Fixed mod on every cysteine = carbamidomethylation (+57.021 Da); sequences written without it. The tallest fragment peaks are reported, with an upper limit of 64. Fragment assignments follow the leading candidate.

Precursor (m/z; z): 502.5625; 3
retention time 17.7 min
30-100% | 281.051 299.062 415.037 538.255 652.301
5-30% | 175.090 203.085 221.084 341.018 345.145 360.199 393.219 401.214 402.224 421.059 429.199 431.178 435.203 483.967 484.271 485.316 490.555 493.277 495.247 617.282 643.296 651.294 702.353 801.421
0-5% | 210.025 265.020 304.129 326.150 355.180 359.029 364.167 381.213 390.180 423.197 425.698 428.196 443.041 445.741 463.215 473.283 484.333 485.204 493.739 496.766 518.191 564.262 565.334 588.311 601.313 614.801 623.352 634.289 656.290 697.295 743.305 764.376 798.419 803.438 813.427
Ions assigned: {"y4": 463.215, "y5": 564.262, "y6": 651.294, "y6++": 326.150, "y7++": 390.180, "y8++": 425.698, "y10++": 538.255, "y12++": 652.301, "y12+++": 435.203, "b2": 203.085, "b4": 431.178, "b6": 656.290, "y12-H2O++": 643.296, "a2": 175.090, "int(MPQA)": 428.196}
Likeliest peptide: AMPMPQAQSTDSNK (0.99)
Matched intensity: 37%; Taxon: Staphylococcus aureus; Neutral mass: 1504.666 Da; Order taken from the database: A1-M2, P3-M4, P5-Q6, D11-K14

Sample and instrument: Sample source (organism): Staphylococcus aureus. Conditions of this sample: strain: USA300 JE2; material: cells; medium: tryptic soy agar with 100 mM MgCl2; time: 24 h growth; extract: streptavidin enrichment of probe-labelled proteins. Protein cleavage by trypsin. Instrument: LTQ Orbitrap (fragmentation by CID).